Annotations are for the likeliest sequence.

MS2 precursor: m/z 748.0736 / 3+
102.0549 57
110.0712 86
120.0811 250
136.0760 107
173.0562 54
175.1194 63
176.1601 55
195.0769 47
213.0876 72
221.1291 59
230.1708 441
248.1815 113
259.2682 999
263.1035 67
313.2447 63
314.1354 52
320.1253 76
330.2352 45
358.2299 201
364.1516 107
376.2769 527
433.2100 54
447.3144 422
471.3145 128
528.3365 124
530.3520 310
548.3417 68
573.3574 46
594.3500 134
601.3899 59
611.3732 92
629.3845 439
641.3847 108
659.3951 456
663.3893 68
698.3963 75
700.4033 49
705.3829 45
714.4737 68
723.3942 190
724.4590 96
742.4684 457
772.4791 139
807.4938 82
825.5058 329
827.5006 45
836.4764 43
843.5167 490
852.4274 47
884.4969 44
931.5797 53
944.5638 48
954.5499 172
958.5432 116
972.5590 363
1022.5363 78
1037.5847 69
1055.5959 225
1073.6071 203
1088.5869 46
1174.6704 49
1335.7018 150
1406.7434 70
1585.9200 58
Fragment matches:
ion	m/z
y1 +K(tmt)	376.2769
y2 +A	447.3144
y3 +M(ox)	594.3500
y4 +E	723.3942
y5 +I	836.4764
y7 +DA	1022.5363
b1 +(tmt)-Q	358.2299
b2 +I	471.3145
b3 +G	528.3365
b4 +T	629.3845
b5 +L	742.4684
b6 +T	843.5167
b7 +E	972.5590
b8 +T	1073.6071
b10 +FD	1335.7018
b11 +A	1406.7434
y3-CH4SO	530.3520
y4-CH4SO	659.3951
y4-H2O	705.3829
y5-CH4SO	772.4791
y7-CH4SO	958.5432
b4-H2O	611.3732
b5-H2O	724.4590
b6-H2O	825.5058
b7-H2O	954.5499
b8-H2O	1055.5959
a1	330.2352
a4	601.3899
a5	714.4737
a7	944.5638
int FD	263.1035
int TFD	364.1516
Imm-E	102.0549
Imm-F	120.0811
whole tag	230.1708
What it could be:
* (tmt)-QIGTLTETFDAIEM(ox)AK(tmt) 99%
Modified residues: a TMT 6/10/11-plex tag on the N-terminus, oxidation on M14 and a TMT 6/10/11-plex tag on K16
Monoisotopic mass: 2241.1968 Da
Bond coverage: 15 of 15
Protein: Enolase (eno, P37869)
Location: 342-357
Taxon: Bacillus subtilis

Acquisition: Organism: Bacillus subtilis PY79. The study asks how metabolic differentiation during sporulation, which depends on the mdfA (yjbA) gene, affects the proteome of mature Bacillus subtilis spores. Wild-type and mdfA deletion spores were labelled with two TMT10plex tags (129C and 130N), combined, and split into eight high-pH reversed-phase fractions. Sample details: strain: PY79; material: mature spores; extract: high pH reversed-phase peptide fraction; fraction: 4. Digested with trypsin. MS used: Orbitrap Fusion.